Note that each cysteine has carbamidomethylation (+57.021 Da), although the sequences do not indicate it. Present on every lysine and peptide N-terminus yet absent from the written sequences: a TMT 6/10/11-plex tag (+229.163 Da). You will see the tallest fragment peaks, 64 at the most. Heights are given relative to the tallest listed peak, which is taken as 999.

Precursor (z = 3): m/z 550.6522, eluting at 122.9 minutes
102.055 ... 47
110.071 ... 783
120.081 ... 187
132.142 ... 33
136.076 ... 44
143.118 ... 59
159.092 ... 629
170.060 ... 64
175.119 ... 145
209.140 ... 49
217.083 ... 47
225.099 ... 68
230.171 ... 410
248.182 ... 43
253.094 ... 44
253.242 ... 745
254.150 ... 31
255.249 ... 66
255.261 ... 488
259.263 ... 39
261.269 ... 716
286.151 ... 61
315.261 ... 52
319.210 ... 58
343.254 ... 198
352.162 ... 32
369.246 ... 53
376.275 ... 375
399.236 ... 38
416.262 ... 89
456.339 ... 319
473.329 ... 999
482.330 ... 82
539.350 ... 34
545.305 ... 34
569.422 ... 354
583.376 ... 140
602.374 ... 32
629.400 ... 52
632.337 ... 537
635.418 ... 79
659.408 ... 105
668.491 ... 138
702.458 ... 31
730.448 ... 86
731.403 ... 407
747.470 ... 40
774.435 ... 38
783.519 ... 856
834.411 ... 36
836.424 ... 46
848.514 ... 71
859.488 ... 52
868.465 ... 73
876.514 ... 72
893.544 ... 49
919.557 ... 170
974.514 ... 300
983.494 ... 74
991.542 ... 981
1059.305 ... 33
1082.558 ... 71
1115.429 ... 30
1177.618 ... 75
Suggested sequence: RITFEDWPK
Conf.: secure, 98%
Modifications: only the fixed ones
Elemental formula: C72[13C]8H122N16[15N]2O19
Mass error: +0.3 ppm
Explained intensity: 38%
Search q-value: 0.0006
Observed mass: 1648.935 Da
Order not fixed by the main ion series: R1-F4
Fragment ions:
E immonium: 102.06
F immonium: 120.08
W immonium: 159.09
cleaved tag: 230.17
y1: 376.28
y2: 473.33
b2-NH3: 482.33
b3-NH3: 583.38
y3: 659.41
b4-NH3: 730.45
b4: 747.47
y4: 774.44
a5: 848.51
b5-NH3: 859.49
b5: 876.51
b6-NH3: 974.51
b6: 991.54
b7: 1177.62
Looks chimeric with: LLLVDHVSEIQR, charge 3, m/z 551.00; its peaks: y1 175.12, y3 416.26, b2 456.34, y4 545.31, b3 569.42, y5 632.34, b4 668.49, y6 731.40, b5 783.52, y7 868.47, y8 983.49, y9 1082.56

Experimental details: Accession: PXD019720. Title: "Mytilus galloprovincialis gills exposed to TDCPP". Organism: Mytilus galloprovincialis. Sample conditions: run type: fraction series; material: gills; mixed conditions: control, solvent control (acetone) and TDCPP 10 µg/L at 7 and 28 days; extract: high pH reversed-phase peptide fraction; fraction: fraction 7. Enzyme used for proteolysis: trypsin. Instrument | LTQ Orbitrap Elite.